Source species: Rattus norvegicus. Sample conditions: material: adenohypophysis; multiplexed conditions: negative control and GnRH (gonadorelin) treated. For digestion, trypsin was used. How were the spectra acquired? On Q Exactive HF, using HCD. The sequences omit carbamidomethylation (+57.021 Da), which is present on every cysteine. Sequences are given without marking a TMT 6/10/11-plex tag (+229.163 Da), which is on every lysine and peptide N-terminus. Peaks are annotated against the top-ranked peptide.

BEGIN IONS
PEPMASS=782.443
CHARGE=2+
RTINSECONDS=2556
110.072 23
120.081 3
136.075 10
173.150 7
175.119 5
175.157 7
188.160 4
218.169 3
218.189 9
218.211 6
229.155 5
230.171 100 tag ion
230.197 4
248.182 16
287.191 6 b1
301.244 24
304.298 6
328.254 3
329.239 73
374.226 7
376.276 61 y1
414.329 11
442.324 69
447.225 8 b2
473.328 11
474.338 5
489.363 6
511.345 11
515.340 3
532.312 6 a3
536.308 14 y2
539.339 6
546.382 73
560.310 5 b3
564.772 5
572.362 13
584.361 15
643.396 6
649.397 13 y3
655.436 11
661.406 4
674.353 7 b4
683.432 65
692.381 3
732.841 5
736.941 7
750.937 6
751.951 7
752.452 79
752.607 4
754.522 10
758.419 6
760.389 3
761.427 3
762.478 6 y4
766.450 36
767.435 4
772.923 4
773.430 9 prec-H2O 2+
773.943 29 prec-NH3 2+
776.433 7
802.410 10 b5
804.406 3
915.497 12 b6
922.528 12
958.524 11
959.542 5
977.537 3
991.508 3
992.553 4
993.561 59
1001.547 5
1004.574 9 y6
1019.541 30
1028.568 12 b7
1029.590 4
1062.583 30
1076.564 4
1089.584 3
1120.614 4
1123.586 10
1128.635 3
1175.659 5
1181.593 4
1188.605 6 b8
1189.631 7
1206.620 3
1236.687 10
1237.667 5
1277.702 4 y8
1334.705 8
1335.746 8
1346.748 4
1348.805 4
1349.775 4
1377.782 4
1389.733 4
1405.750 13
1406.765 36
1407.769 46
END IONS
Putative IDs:
1. GCINQLLCK | very strong, 99%
PTMs: only the fixed ones
Formula: C61[13C]8H120N16[15N]2O18S2
Explained intensity: 23%
Cleavages seen: 8 of 8
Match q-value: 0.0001
Taxon: Rattus norvegicus
Measured neutral mass: 1562.871 Da